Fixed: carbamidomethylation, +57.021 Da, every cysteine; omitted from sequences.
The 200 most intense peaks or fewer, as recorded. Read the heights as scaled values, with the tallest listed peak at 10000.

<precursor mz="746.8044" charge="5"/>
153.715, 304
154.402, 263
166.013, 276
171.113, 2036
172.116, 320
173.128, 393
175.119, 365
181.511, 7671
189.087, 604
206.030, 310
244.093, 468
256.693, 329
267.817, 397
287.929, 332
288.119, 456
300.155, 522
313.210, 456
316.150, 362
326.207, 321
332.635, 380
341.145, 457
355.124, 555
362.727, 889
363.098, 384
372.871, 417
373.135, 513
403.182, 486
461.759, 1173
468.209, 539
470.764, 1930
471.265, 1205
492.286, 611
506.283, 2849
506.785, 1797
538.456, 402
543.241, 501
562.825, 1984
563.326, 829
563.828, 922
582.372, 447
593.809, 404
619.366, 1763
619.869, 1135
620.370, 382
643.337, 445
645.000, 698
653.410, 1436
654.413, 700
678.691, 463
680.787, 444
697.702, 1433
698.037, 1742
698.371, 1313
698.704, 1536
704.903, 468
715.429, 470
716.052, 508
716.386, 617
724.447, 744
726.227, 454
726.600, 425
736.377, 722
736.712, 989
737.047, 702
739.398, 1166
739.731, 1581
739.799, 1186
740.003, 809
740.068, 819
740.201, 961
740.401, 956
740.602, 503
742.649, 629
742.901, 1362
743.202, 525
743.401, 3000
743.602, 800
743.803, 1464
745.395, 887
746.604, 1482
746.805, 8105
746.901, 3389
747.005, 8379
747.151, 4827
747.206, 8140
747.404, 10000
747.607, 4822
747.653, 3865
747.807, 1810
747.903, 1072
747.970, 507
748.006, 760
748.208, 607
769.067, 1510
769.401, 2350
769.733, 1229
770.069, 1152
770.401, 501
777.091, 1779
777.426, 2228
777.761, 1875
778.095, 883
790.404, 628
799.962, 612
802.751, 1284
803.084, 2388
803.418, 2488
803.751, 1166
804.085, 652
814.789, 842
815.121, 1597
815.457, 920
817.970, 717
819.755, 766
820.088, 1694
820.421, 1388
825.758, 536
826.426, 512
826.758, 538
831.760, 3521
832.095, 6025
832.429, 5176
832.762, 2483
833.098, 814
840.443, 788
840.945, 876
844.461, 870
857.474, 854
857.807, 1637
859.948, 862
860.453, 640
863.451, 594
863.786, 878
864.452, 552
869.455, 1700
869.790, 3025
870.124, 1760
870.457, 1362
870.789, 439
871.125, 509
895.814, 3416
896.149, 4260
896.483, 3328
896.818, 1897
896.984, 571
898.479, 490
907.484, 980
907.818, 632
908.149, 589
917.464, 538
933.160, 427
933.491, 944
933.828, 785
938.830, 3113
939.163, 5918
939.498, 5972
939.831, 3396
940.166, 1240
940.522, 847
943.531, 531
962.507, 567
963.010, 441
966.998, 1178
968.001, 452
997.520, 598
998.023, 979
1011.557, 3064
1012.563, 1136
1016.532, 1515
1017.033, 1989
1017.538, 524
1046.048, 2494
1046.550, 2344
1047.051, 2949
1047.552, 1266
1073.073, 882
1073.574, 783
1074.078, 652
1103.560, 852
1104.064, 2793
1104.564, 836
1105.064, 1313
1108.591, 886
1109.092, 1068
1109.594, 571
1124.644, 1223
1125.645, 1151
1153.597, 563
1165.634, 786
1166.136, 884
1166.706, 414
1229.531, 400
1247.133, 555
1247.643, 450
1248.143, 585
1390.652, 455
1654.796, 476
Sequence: IRGAALAATDALLSTVDPAMLVQHFSHVVGNGTIQR, probability 0.90
Mods: none
Chemical formula: C163H269N49O49S
Monoisotopic mass: 3728.9784 Da
Mass error: +1.9 ppm
Intensity explained: 47%
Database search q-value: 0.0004
Protein match: TOG domain-containing protein (CHLRE_06g278219v5, A0A2K3DP87)
Observed mass: 3728.986 Da
Residues whose order the peaks leave open: I1-L6, T9-D10, A19-V22, Q23-H27, V29-Q35
Fragment annotation:
y1+	175.119
int ATD	288.119
int DAL	300.155
int TVD	316.150
b8++	362.727
int STVD	403.182
b10-H2O++	461.759
b10++	470.764
b10++ M+1	471.265
b11++	506.283
b11++ M+1	506.785
b12++	562.825
b12++ M+1	563.326
b12++ M+2	563.828
b6+	582.372
b13++	619.366
b13++ M+1	619.869
b13++ M+2	620.370
b7+	653.410
b7+ M+1	654.413
y19+++	697.702
y19+++ M+1	698.037
y19+++ M+2	698.371
y19+++ M+3	698.704
b8+	724.447
precursor-H2O^5	743.202
precursor-NH3^5	743.401
precursor-NH3^5 M+1	743.602
precursor-NH3^5 M+2	743.803
precursor^5	746.805
precursor^5 M+1	747.005
precursor^5 M+2	747.206
precursor^5 M+3	747.404
y21+++	769.067
y21+++ M+1	769.401
y21+++ M+2	769.733
y21+++ M+3	770.069
y14++	790.404
y22+++	802.751
y22+++ M+1	803.084
y22+++ M+2	803.418
y22+++ M+3	803.751
y23+++	831.760
y23+++ M+1	832.095
y23+++ M+2	832.429
y23+++ M+3	832.762
y8+	844.461
y24+++	869.455
y24+++ M+1	869.790
y24+++ M+2	870.124
y24+++ M+3	870.457
b10+	940.522
y9+	943.531
y18++	997.520
y18++ M+1	998.023
b11+	1011.557
b11+ M+1	1012.563
y19++	1046.048
y19++ M+1	1046.550
y19++ M+2	1047.051
y19++ M+3	1047.552
y20++	1103.560
b12+	1124.644
b12+ M+1	1125.645
y23++	1247.133
y23++ M+1	1247.643
y23++ M+2	1248.143

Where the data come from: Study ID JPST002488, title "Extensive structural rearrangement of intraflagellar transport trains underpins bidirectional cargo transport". The sample material stems from Chlamydomonas reinhardtii. The enzyme used for digestion was trypsin. The instrument was Orbitrap Eclipse.